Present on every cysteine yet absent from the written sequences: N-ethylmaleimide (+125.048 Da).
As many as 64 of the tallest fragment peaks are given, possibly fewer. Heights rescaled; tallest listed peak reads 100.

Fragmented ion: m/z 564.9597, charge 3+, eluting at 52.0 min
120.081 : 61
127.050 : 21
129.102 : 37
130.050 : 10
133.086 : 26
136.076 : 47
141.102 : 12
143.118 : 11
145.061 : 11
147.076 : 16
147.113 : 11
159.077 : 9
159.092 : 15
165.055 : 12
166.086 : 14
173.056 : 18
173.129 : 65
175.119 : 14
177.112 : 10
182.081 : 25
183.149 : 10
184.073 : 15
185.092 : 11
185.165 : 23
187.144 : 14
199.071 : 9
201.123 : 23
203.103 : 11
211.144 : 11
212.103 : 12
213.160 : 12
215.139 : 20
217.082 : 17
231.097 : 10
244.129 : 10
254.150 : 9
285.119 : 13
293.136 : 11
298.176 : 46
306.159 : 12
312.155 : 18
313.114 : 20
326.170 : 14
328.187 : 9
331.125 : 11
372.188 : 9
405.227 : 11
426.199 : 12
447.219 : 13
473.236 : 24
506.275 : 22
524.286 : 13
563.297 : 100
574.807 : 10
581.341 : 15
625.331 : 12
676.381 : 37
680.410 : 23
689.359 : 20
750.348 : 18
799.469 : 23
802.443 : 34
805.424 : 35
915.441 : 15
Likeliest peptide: GDGTITTK(+114.04)ELGTVMR
Reliability: firm, 99%
Other possibilities: none found
Modified residues: a diglycine remnant of ubiquitin on K8; Formula: C69H121N21O26S; Error: +3.6 ppm; Explained intensity: 29%; Backbone bonds with an ion: 12 of 14; Species: Caenorhabditis elegans; Residues whose order the peaks leave open: G1-D2, G3-T4
Annotation:
175.12 y1+
306.16 y2+
405.23 y3+
506.28 y4+
563.30 y5+
676.38 y6+
805.42 y7+
524.29 y8++
574.81 y9++
625.33 y10++
173.06 b2+
331.13 b4+
313.11 b4-H2O+
426.20 b5-H2O+
145.06 a2+
473.24 TK(+114.04)E internal

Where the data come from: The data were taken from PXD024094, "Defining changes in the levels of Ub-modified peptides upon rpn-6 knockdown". Biological source: Caenorhabditis elegans. Sample details: material: whole worms; genotype: wild type; time: day 5 of adulthood; extract: diGly (K-ε-GG) peptide enrichment; treatment: rpn-6 RNAi. Digestion protease: trypsin. MS2 spectra: HCD, acquired on Q Exactive HF.